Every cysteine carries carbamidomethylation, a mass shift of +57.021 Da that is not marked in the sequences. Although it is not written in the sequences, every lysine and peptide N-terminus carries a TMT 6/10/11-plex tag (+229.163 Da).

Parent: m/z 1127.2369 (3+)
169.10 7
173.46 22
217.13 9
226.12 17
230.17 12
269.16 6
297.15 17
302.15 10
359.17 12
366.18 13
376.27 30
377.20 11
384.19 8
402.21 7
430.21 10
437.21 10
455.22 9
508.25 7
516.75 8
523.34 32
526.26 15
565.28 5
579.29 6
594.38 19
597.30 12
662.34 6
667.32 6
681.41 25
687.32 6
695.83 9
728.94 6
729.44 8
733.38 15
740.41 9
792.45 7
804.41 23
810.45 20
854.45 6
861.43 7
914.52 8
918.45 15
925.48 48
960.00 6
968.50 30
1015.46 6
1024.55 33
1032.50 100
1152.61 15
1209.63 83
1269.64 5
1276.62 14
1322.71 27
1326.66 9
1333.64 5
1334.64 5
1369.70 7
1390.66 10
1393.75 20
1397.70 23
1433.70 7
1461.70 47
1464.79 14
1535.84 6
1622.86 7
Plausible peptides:
#1 M[Oxidation]PSTAAGGNPFGGAPAGASAAALGQVDESAFK: 99%
Modifications: oxidation on M1
Mass error: -0.9 ppm
Protein match: DUF2433 domain-containing protein (CTHT_0043510, G0S8V0)
Organism: Chaetomium thermophilum
Residues the ladder does not order: P2-T4, P10-F11, P15-A18, S19-A20
Peak labels:
169.10,internal AP
226.12,internal GAP
230.17,tag ion
297.15,internal GAPA
302.15,internal PFG
359.17,internal NPF
376.27,y1
377.20,b1
384.19,internal PAGAS
430.21,internal PFGGA
455.22,internal PAGASA
523.34,y2
594.38,y3
662.34,b4
681.41,y4
733.38,b5
740.41,b6-CH4SO
792.45,y5-H2O
804.41,b6
810.45,y5
854.45,b8-CH4SO
861.43,b7
918.45,b8
925.48,y6
960.00,y18 2+
968.50,b9-CH4SO
1015.46,b9-NH3
1024.55,y7
1032.50,b9
1152.61,y8
1209.63,y9
1269.64,b12-CH4SO
1276.62,b11
1322.71,y10
1326.66,b13-CH4SO
1333.64,b12
1334.64,b12 isotope
1390.66,b13
1393.75,y11
1397.70,b14-CH4SO
1433.70,a14
1461.70,b14
1464.79,y12
1622.86,y14

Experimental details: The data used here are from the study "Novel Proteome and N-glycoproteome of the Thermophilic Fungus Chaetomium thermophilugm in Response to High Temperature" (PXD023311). The origin of the sample is Thermochaetoides thermophila. Sample details: strain: CGMCC 3.17990; material: mycelium; medium: CCM medium; time: 3 days growth; temperature: 30, 50 and 55 °C mixed in one TMT set; fraction: 4. The peptides result from digestion with trypsin. Acquired on Q Exactive Plus with HCD.